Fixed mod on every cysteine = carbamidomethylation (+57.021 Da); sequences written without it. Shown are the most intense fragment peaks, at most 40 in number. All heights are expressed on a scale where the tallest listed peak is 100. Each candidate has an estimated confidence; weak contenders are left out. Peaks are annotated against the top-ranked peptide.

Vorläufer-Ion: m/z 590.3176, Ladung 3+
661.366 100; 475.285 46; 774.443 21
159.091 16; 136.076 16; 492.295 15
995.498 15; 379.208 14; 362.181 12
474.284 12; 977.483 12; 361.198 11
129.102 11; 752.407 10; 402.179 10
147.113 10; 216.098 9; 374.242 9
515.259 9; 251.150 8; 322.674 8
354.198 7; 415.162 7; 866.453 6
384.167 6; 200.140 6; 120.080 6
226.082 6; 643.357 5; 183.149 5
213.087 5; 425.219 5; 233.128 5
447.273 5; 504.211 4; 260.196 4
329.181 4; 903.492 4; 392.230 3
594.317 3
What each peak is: y1-H2O 129.102; Imm-Y 136.076; y1 147.113; Imm-W 159.091; internal TN 216.098; internal LH 251.150; y2 260.196; y5-NH3^2 322.674; internal TNI 329.181; b3-H2O 361.198; b3-NH3 362.181; y3 374.242; b3 379.208; internal WTN-H2O 384.167; internal WTN 402.179; b7-NH3^2 425.219; b4-H2O 474.284; y4 475.285; b4 492.295; internal PYNE 504.211; internal IWTN 515.259; y5-H2O 643.357; y5 661.366; b6 752.407; y6 774.443; b7 866.453; y7 903.492; b8-H2O 977.483; b8 995.498
Proposed peptide: QLHLPYNEIWTNIK - almost certain
Modifications: none; Monoisotopic mass: 1767.9308 Da; Error: +0.1 ppm; Matched intensity: 88%; Bonds covered: 10 of 13; Taxon: Plasmodium falciparum; Precursor neutral mass: 1767.931 Da

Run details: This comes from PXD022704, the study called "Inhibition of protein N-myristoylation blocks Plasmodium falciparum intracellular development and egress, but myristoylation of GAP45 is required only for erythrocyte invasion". Taxonomy: Plasmodium falciparum 3D7. Sample details: strain: 3D7; material: schizont-stage parasites (saponin-lysed infected erythrocytes); treatment: vehicle (DMSO); time: 11 hours labelling, 34 to 45 hours post-invasion; medium: RPMI 1640 with Albumax II; extract: YnMyr-labelled proteins, neutravidin enriched. The digestion used trypsin. Acquired on Q Exactive.